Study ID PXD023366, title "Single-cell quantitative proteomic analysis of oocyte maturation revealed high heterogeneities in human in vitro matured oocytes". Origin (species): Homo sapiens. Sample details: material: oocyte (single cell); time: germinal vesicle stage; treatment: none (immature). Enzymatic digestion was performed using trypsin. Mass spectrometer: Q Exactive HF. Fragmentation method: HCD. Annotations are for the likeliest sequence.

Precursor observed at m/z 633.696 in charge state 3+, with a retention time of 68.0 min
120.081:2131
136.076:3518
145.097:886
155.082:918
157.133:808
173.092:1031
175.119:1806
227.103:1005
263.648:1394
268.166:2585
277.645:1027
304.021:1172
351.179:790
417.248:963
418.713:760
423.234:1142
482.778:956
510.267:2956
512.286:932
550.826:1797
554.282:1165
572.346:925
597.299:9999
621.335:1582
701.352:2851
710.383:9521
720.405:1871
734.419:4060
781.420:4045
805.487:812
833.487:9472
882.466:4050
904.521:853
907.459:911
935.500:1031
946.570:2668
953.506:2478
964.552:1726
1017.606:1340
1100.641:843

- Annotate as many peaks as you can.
  175.119 = y1 +R, 423.234 = y3 +FT, 510.267 = y4 +S, 597.299 = y5 +S, 710.383 = y6 +I, 781.420 = y7 +A, 882.466 = y8 +T, 953.506 = y9 +A, 621.335 = b6, 734.419 = b7 +L, 833.487 = b8 +V, 417.248 = b8^2, 946.570 = b9 +L, 1017.606 = b10 +A, 935.500 = y9-H2O, 1100.641 = b11-H2O, 550.826 = b11-H2O^2, 145.097 = internal AT-CO, 155.082 = internal AT-H2O, 173.092 = internal AT, 120.081 = Imm-F

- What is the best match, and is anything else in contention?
  ILAHGELVLATAISSFTR
P(correct): 0.99

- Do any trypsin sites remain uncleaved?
  Missed sites: 0.

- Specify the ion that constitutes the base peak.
  The identity of the m/z 597.299 peak is y5: the last 5 residues (SSFTR), charge 1+.

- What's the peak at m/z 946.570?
  m/z 946.570 is assigned as b9, that is, the first 9 residues (ILAHGELVL), charge 1+.

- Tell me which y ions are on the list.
  y1, y3, y4, y5, y6, y7, y8 and y9.